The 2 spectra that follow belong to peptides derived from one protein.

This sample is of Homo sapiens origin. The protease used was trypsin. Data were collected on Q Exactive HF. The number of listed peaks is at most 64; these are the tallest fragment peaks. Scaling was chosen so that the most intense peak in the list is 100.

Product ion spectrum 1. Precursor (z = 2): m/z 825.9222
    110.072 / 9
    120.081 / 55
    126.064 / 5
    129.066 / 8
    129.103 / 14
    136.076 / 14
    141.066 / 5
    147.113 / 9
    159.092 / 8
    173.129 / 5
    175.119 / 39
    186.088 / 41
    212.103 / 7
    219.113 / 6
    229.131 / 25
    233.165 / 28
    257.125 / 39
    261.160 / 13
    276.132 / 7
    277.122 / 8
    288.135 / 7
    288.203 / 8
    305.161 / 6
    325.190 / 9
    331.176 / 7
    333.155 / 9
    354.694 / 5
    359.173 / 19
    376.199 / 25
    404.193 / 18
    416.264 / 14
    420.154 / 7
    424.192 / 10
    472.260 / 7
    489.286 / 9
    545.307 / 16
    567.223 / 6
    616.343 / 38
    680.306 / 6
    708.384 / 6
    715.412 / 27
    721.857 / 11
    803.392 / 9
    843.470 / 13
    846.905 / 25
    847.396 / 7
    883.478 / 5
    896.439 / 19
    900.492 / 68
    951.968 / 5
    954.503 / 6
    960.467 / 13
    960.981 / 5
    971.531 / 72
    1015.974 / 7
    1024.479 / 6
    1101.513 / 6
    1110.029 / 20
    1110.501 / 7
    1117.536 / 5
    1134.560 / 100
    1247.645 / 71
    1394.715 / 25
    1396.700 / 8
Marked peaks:
175.119  y1 +R
288.203  y2 +L
416.264  y3 +Q
545.307  y4 +E
616.343  y5 +A
715.412  y6 +V
843.470  y7 +Q
900.492  y8 +G
971.531  y9 +A
1134.560  y10 +M(+31.99)
1247.645  y11 +L
1394.715  y12 +F
129.066  b2 +AG
186.088  b3 +G
257.125  b4 +A
404.193  b5 +F
680.306  b7 +LM(+31.99)
954.503  y9-NH3
1117.536  y10-NH3
229.131  a4
376.199  a5
219.113  int AF
233.165  int FL-CO
261.160  int FL
277.122  int LM(+31.99)
333.155  int GGAF
420.154  int M(+31.99)AGQ
424.192  int FLM(+31.99)
120.081  F immonium
Best candidate: AGGAFLM(+31.99)AGQVAEQLR - 0.90

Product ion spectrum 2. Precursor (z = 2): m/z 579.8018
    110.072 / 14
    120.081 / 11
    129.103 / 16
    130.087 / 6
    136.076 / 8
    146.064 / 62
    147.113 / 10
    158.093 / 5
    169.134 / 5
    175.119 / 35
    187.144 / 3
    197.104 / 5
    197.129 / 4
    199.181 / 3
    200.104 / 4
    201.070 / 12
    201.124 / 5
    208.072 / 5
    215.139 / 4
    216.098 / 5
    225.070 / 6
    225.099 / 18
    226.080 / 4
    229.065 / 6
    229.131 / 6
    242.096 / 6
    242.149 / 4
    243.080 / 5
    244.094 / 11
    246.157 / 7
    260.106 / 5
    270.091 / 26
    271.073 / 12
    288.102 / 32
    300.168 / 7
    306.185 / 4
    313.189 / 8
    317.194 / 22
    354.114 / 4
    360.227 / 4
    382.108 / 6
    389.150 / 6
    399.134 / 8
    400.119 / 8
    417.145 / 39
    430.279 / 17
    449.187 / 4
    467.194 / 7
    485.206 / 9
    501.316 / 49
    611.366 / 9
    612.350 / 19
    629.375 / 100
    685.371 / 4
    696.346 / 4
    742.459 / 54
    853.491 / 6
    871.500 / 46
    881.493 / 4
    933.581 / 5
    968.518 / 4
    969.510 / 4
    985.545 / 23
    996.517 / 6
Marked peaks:
175.119  y1 +R
246.157  y2 +A
317.194  y3 +A
430.279  y4 +I
501.316  y5 +A
629.375  y6 +Q
742.459  y7 +I
871.500  y8 +E
985.545  y9 +N
288.102  b2 +(+26.02)-M(+15.99)N
417.145  b3 +E
158.093  y1-NH3
229.131  y2-NH3
300.168  y3-NH3
612.350  y6-NH3
853.491  y8-H2O
968.518  y9-NH3
270.091  b2-H2O
271.073  b2-NH3
399.134  b3-H2O
400.119  b3-NH3
146.064  a1
260.106  a2
389.150  a3
200.104  int QA
216.098  int NE-CO
242.149  int IQ
244.094  int NE
313.189  int IQA
Best candidate: (+26.02)-M(+15.99)NEIQAIAAR - 0.90

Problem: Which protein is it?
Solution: Laminin subunit beta-3 (LAMB3, Q13751).

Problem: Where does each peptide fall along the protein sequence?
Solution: AGGAFLMAGQVAEQLR (825-840), MNEIQAIAAR (932-941).

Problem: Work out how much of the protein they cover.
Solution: 26/1172 residues (2%).